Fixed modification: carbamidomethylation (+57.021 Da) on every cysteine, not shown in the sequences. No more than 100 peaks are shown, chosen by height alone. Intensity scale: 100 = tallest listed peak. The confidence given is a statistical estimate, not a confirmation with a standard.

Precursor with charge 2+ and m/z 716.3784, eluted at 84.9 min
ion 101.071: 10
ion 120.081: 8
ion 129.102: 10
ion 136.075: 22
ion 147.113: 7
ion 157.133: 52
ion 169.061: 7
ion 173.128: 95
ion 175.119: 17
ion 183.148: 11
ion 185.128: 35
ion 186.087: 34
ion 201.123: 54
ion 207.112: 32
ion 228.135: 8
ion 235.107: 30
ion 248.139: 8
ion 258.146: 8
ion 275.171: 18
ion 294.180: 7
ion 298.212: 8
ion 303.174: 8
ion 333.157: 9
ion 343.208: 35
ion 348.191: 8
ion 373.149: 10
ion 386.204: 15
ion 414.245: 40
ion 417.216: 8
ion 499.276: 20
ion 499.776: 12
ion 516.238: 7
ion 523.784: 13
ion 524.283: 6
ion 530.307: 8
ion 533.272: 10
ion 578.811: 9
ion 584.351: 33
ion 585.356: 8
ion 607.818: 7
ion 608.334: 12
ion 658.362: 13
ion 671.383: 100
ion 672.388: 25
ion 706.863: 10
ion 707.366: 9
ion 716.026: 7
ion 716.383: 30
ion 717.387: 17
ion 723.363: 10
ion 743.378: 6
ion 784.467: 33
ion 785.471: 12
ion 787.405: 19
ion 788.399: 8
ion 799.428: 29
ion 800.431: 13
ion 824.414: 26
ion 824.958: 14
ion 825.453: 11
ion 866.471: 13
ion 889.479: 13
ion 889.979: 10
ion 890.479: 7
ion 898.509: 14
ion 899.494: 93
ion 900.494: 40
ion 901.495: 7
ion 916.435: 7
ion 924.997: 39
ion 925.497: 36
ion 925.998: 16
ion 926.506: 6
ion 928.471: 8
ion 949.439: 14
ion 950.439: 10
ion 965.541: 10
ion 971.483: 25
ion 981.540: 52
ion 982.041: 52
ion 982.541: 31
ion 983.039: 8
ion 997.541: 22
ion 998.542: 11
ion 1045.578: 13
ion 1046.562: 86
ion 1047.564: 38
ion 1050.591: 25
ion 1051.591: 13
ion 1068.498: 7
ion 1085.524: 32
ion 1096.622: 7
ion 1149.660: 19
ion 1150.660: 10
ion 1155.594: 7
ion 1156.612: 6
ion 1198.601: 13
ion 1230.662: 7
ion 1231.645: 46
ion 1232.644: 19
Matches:
#1 SIGQFN[Deamidated]LSGIAPAR - 99%
PTMs: deamidation on N6
Precursor mass error: -6.7 ppm
Bond coverage: 10 of 13
Neutral mass: 1430.742 Da
Residues whose order the peaks leave open: S1-I2, G9-I10, P12-A13
Fragment assignments: immonium Q (101.071); immonium F (120.081); internal-IA-CO (157.133); a2 (173.128); y1 (175.119); internal-IA (185.128); internal-GQ (186.087); b2 (201.123); b3 (258.146); internal-GQF (333.157); y3 (343.208); b4 (386.204); y4 (414.245); y10^2 (523.784); y10^2 13C (524.283); b5 (533.272); y11-H2O^2 (578.811); y6 (584.351); y6 13C (585.356); y12-NH3^2 (607.818); y7 (671.383); y7 13C (672.388); parent^2 (716.383); b7-H2O (743.378); y8 (784.467); y8 13C (785.471); y9 (899.494); y9 13C (900.494); y9 13C2 (901.495); y10 (1046.562); y10 13C (1047.564); y11-H2O (1156.612); y12 (1231.645); y12 13C (1232.644)

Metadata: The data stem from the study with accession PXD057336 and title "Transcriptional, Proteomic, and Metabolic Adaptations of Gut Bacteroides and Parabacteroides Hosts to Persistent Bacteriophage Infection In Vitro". The protease used was trypsin. Spectra were acquired by HCD fragmentation; the instrument was Orbitrap Exploris 480.